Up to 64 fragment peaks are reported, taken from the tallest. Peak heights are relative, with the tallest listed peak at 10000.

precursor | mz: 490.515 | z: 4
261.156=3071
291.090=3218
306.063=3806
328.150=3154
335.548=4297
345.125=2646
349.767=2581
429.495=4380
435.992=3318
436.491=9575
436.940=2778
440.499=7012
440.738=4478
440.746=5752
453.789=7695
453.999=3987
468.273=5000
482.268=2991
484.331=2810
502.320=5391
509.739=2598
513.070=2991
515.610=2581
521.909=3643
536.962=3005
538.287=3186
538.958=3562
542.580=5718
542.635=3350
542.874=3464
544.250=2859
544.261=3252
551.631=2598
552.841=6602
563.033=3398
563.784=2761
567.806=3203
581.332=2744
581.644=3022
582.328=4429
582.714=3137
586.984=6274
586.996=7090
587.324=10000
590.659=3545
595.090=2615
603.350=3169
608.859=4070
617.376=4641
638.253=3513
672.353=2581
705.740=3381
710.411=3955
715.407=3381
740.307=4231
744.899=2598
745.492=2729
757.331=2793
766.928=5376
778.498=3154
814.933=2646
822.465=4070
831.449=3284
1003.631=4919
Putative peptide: EAPENWQTPKIYLKNK (90%)
Modified residues: none
Formula: C90H139N23O26
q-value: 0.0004
Source protein: Small ribosomal subunit protein mS38 (Aurkaip1, Q9DCJ7)
Protein positions: 185-200
Neutral mass: 1958.031 Da
Order not fixed by the main ion series: E1-A2, N5-Q7, K10-K14, N15-K16
Ions assigned: 261.156 [y2], 453.789 [y7^2], 502.320 [y8^2], 552.841 [y9^2], 586.984 [y14^3], 587.324 [y14^3+i], 766.928 [y12^2], 831.449 [y13^2], 1003.631 [y8]

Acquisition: Species sampled: Mus musculus. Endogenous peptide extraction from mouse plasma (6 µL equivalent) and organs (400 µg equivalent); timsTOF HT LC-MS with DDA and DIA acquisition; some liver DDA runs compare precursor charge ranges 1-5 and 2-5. The sample: material: liver; extract: endogenous peptide extract. The peptides went into the measurement without being digested by a protease. The instrument was timsTOF HT.